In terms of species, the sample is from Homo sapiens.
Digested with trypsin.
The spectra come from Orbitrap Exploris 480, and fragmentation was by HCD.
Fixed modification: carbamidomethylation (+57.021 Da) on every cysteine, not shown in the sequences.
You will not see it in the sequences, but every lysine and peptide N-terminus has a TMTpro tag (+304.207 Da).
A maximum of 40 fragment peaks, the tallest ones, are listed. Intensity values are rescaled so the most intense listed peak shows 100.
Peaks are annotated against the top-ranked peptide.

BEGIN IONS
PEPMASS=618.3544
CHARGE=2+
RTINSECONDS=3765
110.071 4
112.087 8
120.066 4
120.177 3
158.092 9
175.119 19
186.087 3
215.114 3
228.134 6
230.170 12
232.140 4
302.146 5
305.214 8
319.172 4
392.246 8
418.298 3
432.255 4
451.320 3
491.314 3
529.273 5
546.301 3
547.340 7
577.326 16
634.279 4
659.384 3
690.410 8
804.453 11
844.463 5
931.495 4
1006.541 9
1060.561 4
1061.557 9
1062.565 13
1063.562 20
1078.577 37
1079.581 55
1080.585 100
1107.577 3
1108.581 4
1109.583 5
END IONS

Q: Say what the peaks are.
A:
  175.119 y1 +R
  232.140 y2 +G
  319.172 y3 +S
  432.255 y4 +L
  546.301 y5 +N
  659.384 y6 +L
  844.463 y8 +GQ
  392.246 b1 +S
  577.326 b3 +GQ
  690.410 b4 +L
  804.453 b5 +N
  158.092 y1-NH3
  215.114 y2-NH3
  302.146 y3-NH3
  529.273 y5-NH3
  112.087 immonium R-NH3
  305.214 cleaved tag

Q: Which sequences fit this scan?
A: SGQLNLSGR
Posterior probability: 99%
Other candidates: -

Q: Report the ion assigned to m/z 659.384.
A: m/z 659.384 is due to y6, that is, the last 6 residues (LNLSGR), charge 1+.